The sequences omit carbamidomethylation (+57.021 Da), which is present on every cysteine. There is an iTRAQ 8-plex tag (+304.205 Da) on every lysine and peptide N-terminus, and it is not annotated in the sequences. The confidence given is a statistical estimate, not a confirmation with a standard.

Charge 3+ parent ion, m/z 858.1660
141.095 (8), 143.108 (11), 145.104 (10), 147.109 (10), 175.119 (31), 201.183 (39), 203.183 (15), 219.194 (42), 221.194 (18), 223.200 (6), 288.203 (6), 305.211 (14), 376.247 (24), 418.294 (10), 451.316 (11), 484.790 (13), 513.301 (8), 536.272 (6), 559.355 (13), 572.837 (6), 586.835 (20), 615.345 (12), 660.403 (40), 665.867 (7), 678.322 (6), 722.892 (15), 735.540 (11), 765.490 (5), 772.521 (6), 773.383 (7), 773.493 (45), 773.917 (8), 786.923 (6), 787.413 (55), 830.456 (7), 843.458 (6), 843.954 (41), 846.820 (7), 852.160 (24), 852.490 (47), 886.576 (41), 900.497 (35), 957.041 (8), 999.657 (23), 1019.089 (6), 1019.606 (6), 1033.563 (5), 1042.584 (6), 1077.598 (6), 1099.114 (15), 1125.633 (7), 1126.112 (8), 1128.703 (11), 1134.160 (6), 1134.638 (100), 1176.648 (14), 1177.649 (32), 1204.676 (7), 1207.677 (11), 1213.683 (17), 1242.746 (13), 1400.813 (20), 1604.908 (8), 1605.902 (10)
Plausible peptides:
  ACKGFGTNELLLTSALIR (prob. 99%)
Modifications: only the fixed ones | Intensity explained: 67% | Bonds covered: 15 of 17 | Protein: Annexin (PHATR_44109, B5Y5D4) | Protein positions: 269-286 | Species: Phaeodactylum tricornutum | Residues whose order the peaks leave open: S14-L16
Annotation:
y1	175.119
y2	288.203
tag ion	305.211
b1	376.247
b3^2	484.790
b4^2	513.301
b2	536.272
y5	559.355
b5^2	586.835
b6^2	615.345
y6	660.403
b7^2	665.867
b8^2	722.892
y7	773.493
b9^2	787.413
b10^2	843.954
parent-H2O^3	852.160
parent-NH3^3	852.490
y8	886.576
b11^2	900.497
b12^2	957.041
y9	999.657
y16^2	1019.089
b14-NH3^2	1042.584
b15-H2O^2	1077.598
y17^2	1099.114
y10	1128.703
b16-H2O^2	1134.160
b16-NH3^2	1134.638
y11	1242.746
y13	1400.813
y15	1604.908
y15 13C	1605.902

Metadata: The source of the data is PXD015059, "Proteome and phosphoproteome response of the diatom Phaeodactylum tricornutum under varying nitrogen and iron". The sample derives from Phaeodactylum tricornutum. The sample: material: cells. The protein sample was treated with trypsin for digestion. Acquired on LTQ Orbitrap Velos.